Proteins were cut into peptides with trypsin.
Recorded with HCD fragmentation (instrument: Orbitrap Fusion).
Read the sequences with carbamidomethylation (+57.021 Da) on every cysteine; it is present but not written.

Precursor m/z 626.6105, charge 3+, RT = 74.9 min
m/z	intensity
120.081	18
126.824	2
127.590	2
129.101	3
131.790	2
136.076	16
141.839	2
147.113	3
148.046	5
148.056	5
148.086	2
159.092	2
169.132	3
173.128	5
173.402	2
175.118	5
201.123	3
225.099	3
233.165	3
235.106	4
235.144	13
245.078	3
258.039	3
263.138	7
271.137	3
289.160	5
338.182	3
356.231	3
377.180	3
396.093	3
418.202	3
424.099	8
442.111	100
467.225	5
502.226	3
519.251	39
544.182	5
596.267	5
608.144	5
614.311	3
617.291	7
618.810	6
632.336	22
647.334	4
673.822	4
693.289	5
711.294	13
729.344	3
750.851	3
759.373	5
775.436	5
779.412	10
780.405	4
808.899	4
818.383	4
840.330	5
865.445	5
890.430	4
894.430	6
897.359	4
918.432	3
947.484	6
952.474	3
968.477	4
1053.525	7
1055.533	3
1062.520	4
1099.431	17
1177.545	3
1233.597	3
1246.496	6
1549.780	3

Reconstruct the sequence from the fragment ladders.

The neutral mass calculated from the precursor m/z 626.6105 and charge 3+ is 1876.810 Da.

The y series is read from the C-terminus and starts from water plus a proton (19.018):
y1 175.118: +156.100 = R
y2 289.160: +114.042 = N
y3 418.202: +129.042 = E
y4 519.251: +101.049 = T
y5 632.336: +113.085 = L/I
y6 779.412: +147.076 = F
y7 894.430: +115.018 = D
MH+ minus the last y ion: 983.39 = a stretch of undetermined residues

From a start of one proton (1.007), the b ions read from the N-terminal end:
b2 225.099: +224.092 = tentatively H + S, order unknown
b3 338.182: +113.083 = L/I
b4 467.225: +129.043 = E
b5 596.267: +129.042 = E
b6 711.294: +115.027 = D
b7 840.330: +129.036 = E
b8 897.359: +57.029 = G
b10 1099.431: +202.072 = tentatively A + M, or D + S, order unknown
b11 1246.496: +147.065 = F

Given the precursor mass, the b ion at 897.359 and the y ion at 894.430 break bonds that are 87.04 apart: S

The steps fix {224.092}LEEDEGSDFLTENR, where a mass stands for residues that they leave open. Read L as L or I.

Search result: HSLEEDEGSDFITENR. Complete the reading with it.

224.092 Da is HS, whose residues add up to 224.091.
Whole peptide: calculated 1876.808 Da, measured 1876.810.

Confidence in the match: very strong, 99%
What each peak is: 519.251 is y4, 632.336 is y5, 120.081 is Imm-F, 1099.431 is b10, 711.294 is b6, 779.412 is y6, 894.430 is y7, 1246.496 is b11, 467.225 is b4, 289.160 is y2, 840.330 is b7, 596.267 is b5, 693.289 is b6-H2O, 175.118 is y1, 897.359 is b8, 225.099 is b2, 418.202 is y3, 338.182 is b3, 502.226 is y4-NH3